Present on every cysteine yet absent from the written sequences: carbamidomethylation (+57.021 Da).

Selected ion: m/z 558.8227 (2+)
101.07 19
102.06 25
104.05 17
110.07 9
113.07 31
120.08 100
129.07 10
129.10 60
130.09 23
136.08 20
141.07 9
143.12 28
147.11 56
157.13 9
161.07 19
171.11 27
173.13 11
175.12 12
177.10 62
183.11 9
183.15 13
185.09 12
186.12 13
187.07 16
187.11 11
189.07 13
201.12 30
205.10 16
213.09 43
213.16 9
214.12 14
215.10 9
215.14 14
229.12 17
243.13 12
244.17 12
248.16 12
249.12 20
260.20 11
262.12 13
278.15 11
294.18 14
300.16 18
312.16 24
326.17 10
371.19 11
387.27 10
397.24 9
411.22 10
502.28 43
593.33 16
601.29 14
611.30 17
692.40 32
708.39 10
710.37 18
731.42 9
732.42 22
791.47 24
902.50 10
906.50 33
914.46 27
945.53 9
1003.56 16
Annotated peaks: y1 at 147.11, y2 at 278.15, y5 at 593.33, y6 at 692.40, y7 at 791.47, y8 at 906.50, y9 at 1003.56, y9++ at 502.28, b3 at 326.17, y1-H2O at 129.10, y1-NH3 at 130.09, b7-H2O at 708.39, a2 at 183.15, int PDV at 312.16, int PDVV at 411.22, immonium M at 104.05
Suggested sequence: LPDVVTTLMK
P(correct): 99%
Runners-up: n/a
Chemical formula: C50H89N11O15S; Calculated monoisotopic mass: 1115.6260 Da; Precursor mass error: +4.3 ppm; Matched intensity: 31%; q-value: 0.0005; Measured neutral mass: 1115.631 Da; Residues the ladder does not order: T6-L8

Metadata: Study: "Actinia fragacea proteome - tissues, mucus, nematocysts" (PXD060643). Origin (species): Actinia fragacea. Conditions of this sample: extract: SDT buffer protein extract, trypsin digest. Digested with trypsin. Mass spectrometer: Q Exactive HF. Fragmentation method: HCD.